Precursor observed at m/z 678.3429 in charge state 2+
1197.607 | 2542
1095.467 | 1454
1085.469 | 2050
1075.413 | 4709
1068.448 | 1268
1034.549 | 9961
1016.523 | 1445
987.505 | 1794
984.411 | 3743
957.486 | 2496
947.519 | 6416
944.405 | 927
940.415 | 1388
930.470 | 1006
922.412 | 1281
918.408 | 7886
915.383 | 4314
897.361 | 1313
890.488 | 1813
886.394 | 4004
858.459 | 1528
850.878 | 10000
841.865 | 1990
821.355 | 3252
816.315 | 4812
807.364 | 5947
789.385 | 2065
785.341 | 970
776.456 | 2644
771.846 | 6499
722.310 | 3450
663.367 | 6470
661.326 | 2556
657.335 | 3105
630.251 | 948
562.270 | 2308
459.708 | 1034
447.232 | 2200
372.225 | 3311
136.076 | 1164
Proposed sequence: ASYSGNITSTAGVK - 90%
Modifications: none
Theoretical neutral mass: 1354.6729 Da
Precursor mass error: -1.2 ppm
Share of listed intensity explained: 25%
Backbone bonds with an ion: 6 of 13
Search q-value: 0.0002
Source protein: 6,7-dimethyl-8-ribityllumazine synthase (PPAR00522_LOCUS1237, A0A7S0UNH1)
Protein positions: 65-78
Residues the ladder does not order: A1-S2, T8-K14
Fragment assignments:
m/z 663.367: y7
m/z 776.456: y8
m/z 890.488: y9
m/z 947.519: y10
m/z 1034.549: y11
m/z 1197.607: y12
m/z 1016.523: y11-18
m/z 136.076: immonium Y

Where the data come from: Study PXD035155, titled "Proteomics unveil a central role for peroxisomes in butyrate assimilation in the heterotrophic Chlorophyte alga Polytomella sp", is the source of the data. The analysed material came from Polytomella sp. SAG 198.80. Conditions of this sample: strain: SAG 198.80; material: cells; medium: HBP medium with butyrate (1 gC/L); time: exponential growth phase. Proteolytic enzyme: trypsin. The data come from Q Exactive HF.